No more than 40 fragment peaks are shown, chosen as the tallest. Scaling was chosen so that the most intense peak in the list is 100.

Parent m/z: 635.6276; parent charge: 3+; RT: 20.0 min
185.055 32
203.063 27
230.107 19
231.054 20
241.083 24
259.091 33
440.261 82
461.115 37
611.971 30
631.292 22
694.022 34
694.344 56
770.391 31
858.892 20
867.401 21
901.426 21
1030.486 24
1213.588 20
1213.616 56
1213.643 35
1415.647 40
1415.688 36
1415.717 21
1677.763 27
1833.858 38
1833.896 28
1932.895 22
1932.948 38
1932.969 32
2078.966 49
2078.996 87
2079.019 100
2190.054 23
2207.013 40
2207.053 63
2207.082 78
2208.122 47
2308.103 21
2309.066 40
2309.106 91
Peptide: ADGSEDKVVEVAEEEEVA - about even, 60%
What each peak is:
858.89: b16^2+
901.43: b9
1030.49: b10
1833.86: y17
Probable second peptide in the scan: DDTQFVRFDSDAASQRMEPRAP, charge 4, m/z 635.55; its peaks: y4 440.26, y11 1213.62, y13 1415.69, y15 1677.76, y17 1932.95, y20 2309.11

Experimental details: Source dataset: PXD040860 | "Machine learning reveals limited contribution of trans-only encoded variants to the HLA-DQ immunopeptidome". Sample origin: Homo sapiens. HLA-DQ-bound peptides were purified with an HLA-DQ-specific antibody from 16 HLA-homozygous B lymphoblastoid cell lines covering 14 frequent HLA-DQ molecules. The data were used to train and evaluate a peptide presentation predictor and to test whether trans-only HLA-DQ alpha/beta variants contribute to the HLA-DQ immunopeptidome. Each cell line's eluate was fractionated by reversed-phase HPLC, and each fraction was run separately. Conditions of this sample: run type: fraction series; strain: IHW09031; material: HLA-homozygous B lymphoblastoid cells; medium: RPMI with 15% fetal bovine serum and sodium pyruvate; extract: HLA-DQ-bound peptides (SPVL3 antibody affinity eluate); fraction: RP-HPLC fraction 20. Proteolytic digestion was not part of the sample preparation. Instrument for these spectra: TripleTOF 5600.